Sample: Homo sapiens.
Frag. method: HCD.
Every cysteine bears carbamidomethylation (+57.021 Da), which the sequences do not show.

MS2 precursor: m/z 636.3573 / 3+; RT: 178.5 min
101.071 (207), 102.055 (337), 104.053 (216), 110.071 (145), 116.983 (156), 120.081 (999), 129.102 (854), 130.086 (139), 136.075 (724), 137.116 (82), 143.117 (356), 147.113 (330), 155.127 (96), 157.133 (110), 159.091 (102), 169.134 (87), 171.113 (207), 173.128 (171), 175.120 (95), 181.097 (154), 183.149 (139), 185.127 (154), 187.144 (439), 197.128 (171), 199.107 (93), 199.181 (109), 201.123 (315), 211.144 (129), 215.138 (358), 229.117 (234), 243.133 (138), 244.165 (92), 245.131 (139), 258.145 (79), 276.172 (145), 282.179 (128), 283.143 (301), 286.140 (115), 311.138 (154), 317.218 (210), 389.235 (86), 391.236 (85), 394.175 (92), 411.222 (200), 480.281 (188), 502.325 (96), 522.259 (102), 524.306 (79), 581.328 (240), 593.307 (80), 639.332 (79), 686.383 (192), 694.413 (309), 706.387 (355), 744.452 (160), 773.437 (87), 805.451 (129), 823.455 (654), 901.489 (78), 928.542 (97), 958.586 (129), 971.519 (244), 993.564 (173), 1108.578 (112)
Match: FKPLAEIDGIELTYGIK (prob. 99%)
Modifications: none
Theoretical neutral mass: 1906.0452 Da
Error: +2.6 ppm
Intensity explained: 50%
Bond coverage: 11 of 16
From protein: Tenascin (TNC, P24821)
Location: 824-840
Taxon: Homo sapiens
Assigned peaks:
E immonium: 102.055
F immonium: 120.081
y1-H2O: 129.102
y1-NH3: 130.086
Y immonium: 136.075
y1: 147.113
b2: 276.172
internal PLA: 282.179
internal IDG: 286.140
y3: 317.218
b7-H2O++: 391.236
internal PLAE: 411.222
y4: 480.281
internal PLAEI: 524.306
y5: 581.328
internal PLAEID: 639.332
b6: 686.383
y6: 694.413
y7-H2O: 805.451
y7: 823.455
b9: 971.519
y9: 993.564
y10: 1108.578